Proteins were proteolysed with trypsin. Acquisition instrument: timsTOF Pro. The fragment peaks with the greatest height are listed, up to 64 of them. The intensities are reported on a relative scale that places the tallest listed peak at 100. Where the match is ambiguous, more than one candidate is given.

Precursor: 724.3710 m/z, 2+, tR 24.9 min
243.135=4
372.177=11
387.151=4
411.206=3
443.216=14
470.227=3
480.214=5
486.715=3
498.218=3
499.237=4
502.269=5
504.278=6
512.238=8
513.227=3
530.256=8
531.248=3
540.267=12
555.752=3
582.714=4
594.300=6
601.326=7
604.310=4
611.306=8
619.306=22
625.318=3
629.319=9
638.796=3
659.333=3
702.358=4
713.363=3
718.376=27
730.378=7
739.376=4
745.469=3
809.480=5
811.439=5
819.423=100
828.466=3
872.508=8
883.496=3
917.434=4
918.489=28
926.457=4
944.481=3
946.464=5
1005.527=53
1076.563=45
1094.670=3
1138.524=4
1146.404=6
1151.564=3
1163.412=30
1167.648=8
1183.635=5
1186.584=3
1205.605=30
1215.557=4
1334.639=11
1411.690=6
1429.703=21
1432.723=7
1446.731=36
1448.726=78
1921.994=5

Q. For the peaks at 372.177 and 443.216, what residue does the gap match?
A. Between the peaks lies a gap of 71.039, matching alanine (A), for which the residue mass is 71.037.

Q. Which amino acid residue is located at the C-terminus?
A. Arginine, R.

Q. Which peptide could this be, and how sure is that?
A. LEEASVTVDELSR
Probability: 0.99

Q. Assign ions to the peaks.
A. y4 = 504.278 | y5 = 619.306 | y6 = 718.376 | y7 = 819.423 | y8 = 918.489 | y9 = 1005.527 | y10 = 1076.563 | y11 = 1205.605 | y12 = 1334.639 | b2 = 243.135 | b3 = 372.177 | b4 = 443.216 | b6 = 629.319 | b11 = 1186.584 | y11-H2O++ = 594.300 | b5-H2O = 512.238 | b6-H2O = 611.306 | b9-H2O = 926.457

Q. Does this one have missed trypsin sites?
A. No.

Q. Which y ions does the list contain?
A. y4, y5, y6, y7, y8, y9, y10, y11 and y12.